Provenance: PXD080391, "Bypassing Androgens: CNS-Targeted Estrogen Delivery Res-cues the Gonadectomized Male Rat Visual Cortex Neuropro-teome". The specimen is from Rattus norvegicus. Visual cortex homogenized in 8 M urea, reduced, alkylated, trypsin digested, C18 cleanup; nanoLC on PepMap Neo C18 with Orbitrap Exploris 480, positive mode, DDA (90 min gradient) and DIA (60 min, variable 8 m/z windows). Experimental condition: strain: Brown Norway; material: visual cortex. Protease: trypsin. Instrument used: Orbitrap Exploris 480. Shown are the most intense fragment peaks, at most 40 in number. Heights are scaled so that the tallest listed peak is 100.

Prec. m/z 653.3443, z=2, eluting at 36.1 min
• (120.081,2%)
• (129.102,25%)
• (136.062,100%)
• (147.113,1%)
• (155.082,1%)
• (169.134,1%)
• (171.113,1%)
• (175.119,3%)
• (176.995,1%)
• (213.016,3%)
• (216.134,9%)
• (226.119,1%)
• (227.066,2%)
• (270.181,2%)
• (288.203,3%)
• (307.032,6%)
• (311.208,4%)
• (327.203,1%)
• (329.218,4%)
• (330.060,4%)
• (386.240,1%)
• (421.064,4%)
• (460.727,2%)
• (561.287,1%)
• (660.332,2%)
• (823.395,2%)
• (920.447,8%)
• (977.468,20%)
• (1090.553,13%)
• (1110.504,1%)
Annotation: 175.119 = y(1) +R | 288.203 = y(2) +L | 660.332 = y(5) +NEE | 823.395 = y(6) +Y | 920.447 = y(7) +P | 460.727 = y(7)²⁺ | 977.468 = y(8) +G | 1090.553 = y(9) +L | 216.134 = b(2) +SK | 329.218 = b(3) +L | 386.240 = b(4) +G | 311.208 = b(3)-H2O
Interpretation: SKLGPYNEELR
Assignment confidence: almost certain, 99%
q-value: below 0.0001; Precursor neutral mass: 1304.674 Da; Residues the ladder does not order: S1-K2, N7-E9